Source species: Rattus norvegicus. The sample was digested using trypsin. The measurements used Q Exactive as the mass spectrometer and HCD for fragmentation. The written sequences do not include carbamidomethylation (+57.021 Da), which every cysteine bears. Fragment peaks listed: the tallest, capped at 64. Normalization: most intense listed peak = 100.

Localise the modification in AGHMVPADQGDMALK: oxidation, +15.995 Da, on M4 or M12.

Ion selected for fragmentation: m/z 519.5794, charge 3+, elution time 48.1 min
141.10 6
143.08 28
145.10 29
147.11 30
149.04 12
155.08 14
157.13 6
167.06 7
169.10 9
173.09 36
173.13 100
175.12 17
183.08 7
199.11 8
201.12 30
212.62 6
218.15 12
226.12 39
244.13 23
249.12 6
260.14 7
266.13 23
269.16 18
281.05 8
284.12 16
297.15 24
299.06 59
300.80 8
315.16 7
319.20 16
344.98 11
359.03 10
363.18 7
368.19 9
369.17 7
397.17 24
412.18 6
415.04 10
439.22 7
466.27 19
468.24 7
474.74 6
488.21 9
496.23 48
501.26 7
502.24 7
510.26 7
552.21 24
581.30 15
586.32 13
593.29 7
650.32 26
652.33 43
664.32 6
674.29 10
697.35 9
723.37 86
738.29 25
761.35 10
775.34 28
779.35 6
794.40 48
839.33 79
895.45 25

For b4 at 397.17, b5 at 496.23 and y6 at 650.32, M12 gives a match and placement on M4 gives none. The position is M12, as in AGHMVPADQGDM[Oxidation]ALK.

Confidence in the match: 99%
Ion assignments: y1 (147.11), b3 (266.13), y5 2+ (297.15), a4 (369.17), b4 (397.17), a5 (468.24), b5 (496.23), y6-CH4SO (586.32), b6 (593.29), y6 (650.32), b7 (664.32), b8-H2O (761.35), b8 (779.35)
Probably mixed in: AATAAADFTAK [z=2] - b2 (143.08), y2 (218.15), b3 (244.13), b4 (315.16), y3 (319.20), y4 (466.27), y5 (581.30), y6 (652.33), y7 (723.37), y8 (794.40), y9 (895.45)